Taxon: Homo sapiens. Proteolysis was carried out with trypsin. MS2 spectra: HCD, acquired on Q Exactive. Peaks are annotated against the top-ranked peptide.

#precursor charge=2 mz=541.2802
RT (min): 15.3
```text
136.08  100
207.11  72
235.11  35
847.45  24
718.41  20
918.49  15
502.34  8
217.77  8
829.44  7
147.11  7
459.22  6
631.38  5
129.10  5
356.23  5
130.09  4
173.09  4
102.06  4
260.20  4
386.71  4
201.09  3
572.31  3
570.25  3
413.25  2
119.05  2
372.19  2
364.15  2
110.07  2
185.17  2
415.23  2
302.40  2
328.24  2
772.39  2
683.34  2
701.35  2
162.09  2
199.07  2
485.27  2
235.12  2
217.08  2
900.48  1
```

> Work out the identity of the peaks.
y1 147.11
y2 260.20
y3 502.34
y4 631.38
y5 718.41
y6 847.45
y7 918.49
b2 235.11
b3 364.15
y1-H2O 129.10
y1-NH3 130.09
y6-H2O 829.44
y6-H2O++ 415.23
y7-H2O 900.48
b7-H2O++ 459.22
a2 207.11
AE-CO internal 173.09
ES-H2O internal 199.07
AE internal 201.09
ES internal 217.08
K[GG]I-CO internal 328.24
K[GG]I internal 356.23
EK[GG] internal 372.19
EK[GG]I internal 485.27
SEK[GG]I internal 572.31
E immonium 102.06
Y immonium 136.08

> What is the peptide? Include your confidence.
* YAESEK[GG]IK	high